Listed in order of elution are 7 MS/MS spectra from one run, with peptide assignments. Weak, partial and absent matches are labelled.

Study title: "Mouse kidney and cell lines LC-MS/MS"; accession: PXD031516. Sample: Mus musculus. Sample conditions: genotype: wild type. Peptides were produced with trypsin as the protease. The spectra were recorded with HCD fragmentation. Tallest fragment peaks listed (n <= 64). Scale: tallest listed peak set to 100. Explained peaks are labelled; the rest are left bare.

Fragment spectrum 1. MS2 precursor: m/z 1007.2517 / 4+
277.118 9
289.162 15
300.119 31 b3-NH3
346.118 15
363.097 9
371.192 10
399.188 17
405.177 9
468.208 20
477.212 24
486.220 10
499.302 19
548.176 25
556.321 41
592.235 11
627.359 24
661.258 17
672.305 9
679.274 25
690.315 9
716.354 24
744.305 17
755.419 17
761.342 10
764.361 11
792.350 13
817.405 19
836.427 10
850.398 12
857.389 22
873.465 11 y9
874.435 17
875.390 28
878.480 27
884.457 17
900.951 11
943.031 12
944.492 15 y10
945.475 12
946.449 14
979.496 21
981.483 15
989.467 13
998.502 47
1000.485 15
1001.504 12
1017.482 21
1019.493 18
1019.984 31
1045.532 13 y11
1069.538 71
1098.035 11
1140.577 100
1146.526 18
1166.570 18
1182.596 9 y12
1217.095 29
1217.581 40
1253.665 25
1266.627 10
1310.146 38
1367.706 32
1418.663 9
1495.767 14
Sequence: TSQNLASSHTYDNFHSNSVLLQPVSLHTATAAAAANQR as its M+3 isotope, toss-up
Neutral mass: 4024.978 Da (M+3 peak)

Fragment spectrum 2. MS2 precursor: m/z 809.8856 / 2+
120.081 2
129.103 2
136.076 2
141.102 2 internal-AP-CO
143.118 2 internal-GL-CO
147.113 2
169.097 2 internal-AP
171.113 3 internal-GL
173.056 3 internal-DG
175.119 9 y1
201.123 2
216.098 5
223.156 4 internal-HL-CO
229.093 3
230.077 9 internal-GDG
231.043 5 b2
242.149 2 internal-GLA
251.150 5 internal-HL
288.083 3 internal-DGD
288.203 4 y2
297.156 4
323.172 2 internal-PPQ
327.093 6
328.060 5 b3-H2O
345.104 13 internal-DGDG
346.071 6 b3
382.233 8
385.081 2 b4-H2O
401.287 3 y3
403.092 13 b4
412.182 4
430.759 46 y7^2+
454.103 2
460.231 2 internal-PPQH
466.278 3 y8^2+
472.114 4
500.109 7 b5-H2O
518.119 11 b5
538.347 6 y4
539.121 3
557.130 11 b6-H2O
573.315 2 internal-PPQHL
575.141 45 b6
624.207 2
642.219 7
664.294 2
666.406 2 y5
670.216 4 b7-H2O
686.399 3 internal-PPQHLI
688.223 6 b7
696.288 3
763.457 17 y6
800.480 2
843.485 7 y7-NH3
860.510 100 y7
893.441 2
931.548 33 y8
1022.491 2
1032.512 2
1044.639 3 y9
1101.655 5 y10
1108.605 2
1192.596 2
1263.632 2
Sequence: C(pyrocam)SDGDGLAPPQHLIR, likely
Neutral mass: 1617.757 Da

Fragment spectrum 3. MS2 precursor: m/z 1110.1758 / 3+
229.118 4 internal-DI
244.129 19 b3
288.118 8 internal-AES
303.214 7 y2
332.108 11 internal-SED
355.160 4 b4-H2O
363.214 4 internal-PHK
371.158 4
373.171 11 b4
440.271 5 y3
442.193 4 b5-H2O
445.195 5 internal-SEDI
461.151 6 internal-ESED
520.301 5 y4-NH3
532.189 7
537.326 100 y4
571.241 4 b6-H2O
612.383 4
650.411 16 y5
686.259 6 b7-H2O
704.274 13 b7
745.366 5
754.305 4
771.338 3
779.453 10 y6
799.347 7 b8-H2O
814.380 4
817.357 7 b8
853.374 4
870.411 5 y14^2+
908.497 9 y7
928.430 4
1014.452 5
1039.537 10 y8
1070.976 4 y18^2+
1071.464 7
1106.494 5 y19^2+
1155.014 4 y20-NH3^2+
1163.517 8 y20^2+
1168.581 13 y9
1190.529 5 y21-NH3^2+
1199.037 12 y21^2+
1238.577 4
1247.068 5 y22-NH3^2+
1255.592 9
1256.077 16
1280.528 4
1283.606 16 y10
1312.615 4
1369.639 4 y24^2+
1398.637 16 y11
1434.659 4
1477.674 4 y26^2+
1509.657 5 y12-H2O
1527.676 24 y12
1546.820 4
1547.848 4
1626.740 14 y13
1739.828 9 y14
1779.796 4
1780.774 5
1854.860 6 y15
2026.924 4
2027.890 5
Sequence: TAAESEDILANANGDDLVEDDEMEEIPHKR as its M+2 isotope, near certain
Molecular formula: C136H216N38O57S
Matched intensity: 78%
Neutral mass: 3327.506 Da (M+2 peak)
Order not shown by the fragments: T1-A3, S5-E6, N13-D15, K29-R30

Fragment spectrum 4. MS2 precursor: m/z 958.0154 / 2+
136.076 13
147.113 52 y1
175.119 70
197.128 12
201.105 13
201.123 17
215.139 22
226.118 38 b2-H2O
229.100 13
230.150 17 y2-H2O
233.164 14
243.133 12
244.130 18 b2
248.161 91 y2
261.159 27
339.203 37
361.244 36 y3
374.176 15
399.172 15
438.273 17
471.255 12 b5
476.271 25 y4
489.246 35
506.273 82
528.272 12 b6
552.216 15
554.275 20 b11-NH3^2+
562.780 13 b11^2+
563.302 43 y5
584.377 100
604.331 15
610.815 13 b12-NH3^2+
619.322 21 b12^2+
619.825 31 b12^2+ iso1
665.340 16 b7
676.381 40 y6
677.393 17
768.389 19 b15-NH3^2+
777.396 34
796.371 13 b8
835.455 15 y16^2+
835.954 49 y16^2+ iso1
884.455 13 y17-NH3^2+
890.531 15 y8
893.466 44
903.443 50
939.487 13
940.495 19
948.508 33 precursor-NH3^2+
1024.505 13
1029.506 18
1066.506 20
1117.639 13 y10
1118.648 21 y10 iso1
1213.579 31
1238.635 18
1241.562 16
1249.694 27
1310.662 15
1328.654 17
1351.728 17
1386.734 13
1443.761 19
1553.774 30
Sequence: KN(deam)GGLGHMNITLLSDITK as its M+2 isotope, very likely
Molecular formula: C82H141N23O27S
Matched intensity: 42%
Neutral mass: 1914.016 Da (M+2 peak)
Order not shown by the fragments: K1-N2, G3-L5, N9-I10

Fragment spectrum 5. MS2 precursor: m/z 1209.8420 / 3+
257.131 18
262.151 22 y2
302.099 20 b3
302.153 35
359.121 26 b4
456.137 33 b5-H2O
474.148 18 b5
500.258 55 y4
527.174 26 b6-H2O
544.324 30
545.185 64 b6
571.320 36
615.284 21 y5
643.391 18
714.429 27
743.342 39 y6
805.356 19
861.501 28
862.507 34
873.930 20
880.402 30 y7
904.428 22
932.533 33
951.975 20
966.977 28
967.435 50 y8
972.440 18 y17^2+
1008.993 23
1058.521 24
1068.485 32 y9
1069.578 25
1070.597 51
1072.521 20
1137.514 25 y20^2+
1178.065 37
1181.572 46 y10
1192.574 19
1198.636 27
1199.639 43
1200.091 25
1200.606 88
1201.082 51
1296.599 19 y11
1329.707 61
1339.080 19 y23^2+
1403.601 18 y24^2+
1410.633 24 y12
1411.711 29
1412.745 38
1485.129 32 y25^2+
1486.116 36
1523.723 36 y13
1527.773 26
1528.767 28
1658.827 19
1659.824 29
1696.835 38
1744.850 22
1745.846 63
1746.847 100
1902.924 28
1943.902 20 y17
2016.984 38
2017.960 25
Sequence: DDAGDAIYEC(cam)QDC(cam)GLGFTDLNDLTSHQDTHSR as its M+1 isotope, near certain
Molecular formula: C147H220N44O60S2
Matched intensity: 33%
Neutral mass: 3626.504 Da (M+1 peak)
Order not shown by the fragments: D1-A3, C10-D12, C13-L15, G16-D19, T29-H30, S31-R32

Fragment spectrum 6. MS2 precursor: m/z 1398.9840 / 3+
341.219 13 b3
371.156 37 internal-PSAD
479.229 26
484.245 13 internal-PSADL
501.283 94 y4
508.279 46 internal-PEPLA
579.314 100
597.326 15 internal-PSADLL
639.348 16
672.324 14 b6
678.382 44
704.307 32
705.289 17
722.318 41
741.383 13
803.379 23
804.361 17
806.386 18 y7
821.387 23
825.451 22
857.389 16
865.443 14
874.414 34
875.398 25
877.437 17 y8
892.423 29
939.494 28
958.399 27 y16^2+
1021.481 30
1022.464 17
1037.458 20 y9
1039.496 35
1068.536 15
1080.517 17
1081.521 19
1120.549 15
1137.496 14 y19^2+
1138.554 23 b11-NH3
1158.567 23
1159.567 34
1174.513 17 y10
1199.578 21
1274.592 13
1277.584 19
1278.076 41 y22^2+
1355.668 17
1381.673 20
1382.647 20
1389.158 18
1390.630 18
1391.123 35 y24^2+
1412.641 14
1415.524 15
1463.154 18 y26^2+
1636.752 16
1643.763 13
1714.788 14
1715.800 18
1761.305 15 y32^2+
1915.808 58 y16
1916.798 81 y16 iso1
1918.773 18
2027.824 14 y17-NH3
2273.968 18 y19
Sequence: IQVDESPSADLLGSPEPLATQQ(deam)PQEEEEHC(cam)ASSMPWAK as its M+2 isotope, toss-up; else IQVDESPSADLLGSPEPLATQ(deam)QPQEEEEHC(cam)ASSMPWAK as its M+2 isotope, long shot; else IQVDESPSADLLGSPEPLATQQPQ(deam)EEEEHC(cam)ASSMPWAK as its M+2 isotope, long shot
Neutral mass: 4193.930 Da (M+2 peak)

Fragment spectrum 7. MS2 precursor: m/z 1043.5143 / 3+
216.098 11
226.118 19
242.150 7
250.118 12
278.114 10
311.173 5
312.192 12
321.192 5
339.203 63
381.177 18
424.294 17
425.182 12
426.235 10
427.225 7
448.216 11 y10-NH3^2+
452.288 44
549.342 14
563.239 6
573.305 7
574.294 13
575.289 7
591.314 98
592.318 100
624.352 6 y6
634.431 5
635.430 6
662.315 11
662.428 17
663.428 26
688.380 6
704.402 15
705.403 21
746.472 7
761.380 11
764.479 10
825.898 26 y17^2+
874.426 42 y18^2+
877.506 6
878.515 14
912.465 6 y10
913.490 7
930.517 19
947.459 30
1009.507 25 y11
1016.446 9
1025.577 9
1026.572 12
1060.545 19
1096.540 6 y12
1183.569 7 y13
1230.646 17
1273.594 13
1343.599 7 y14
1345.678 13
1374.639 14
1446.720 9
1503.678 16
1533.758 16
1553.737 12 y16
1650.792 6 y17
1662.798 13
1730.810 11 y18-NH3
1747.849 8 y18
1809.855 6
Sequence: YLSWFLPTEGSVPPPLC(cam)SSPGGSSPSPAPR as its M+1 isotope, very likely
Molecular formula: C142H211N35O43S
Matched intensity: 17%
Neutral mass: 3127.521 Da (M+1 peak)
Order not shown by the fragments: Y1-V12, P15-L16, G21-S24, P25-R30